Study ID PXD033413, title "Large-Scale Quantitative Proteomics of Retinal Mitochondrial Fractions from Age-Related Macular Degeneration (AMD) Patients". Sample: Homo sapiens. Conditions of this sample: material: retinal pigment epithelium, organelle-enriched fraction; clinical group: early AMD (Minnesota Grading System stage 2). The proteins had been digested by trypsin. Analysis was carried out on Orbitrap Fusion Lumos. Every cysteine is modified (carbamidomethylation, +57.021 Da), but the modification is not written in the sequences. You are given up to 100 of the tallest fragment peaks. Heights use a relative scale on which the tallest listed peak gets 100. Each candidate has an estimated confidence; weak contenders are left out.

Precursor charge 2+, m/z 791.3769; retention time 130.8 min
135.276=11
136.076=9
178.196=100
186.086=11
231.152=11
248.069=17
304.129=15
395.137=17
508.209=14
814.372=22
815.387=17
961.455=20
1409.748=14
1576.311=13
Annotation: 814.37 = y7, 961.46 = y8, 248.07 = b2, 395.14 = b3, 136.08 = immonium Y
Interpretation: SCFLIFPNYNLGH, 0.90
Formula: C74H104N18O19S
Precursor error: -3.4 ppm
Explained intensity: 29%
Cleavage: one end was not made by the enzyme